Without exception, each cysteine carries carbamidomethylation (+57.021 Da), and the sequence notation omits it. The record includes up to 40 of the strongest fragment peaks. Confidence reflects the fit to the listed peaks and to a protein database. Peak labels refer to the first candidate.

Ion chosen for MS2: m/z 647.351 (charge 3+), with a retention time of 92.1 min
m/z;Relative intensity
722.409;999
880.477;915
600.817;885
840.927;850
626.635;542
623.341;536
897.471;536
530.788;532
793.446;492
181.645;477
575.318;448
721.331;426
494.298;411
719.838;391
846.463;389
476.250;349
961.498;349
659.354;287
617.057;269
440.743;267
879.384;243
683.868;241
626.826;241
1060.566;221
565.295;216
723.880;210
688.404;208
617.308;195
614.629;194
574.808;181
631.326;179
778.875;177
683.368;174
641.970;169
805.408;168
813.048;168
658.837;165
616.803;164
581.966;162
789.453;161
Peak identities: 440.743 -> y8 2+, 476.250 -> b5, 494.298 -> y4, 575.318 -> b6, 623.341 -> y5, 626.826 -> y12 2+, 683.368 -> y13 2+, 683.868 -> y13 2+ 13C, 688.404 -> b7, 722.409 -> y6, 789.453 -> b8, 793.446 -> y7, 880.477 -> y8, 961.498 -> b10, 1060.566 -> b11
Sequences that fit:
#1 FTGAVVLTGDVSAVEYALK (confident)
Modified residues: none | Formula: C89H142N20O28 | Bonds covered: 10 of 18 | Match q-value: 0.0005 | Measured neutral mass: 1939.031 Da

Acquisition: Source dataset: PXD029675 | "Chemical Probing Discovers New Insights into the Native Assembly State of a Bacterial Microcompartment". Derived from Salmonella enterica subsp. enterica serovar Typhimurium str. LT2. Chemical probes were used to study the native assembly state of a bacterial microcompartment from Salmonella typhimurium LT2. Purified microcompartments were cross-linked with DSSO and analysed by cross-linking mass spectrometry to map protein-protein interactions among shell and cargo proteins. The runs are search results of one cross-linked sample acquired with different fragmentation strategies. The sample: strain: LT2; treatment: DSSO cross-linker. Proteolysis: trypsin. Acquisition: CID on Orbitrap Fusion Lumos.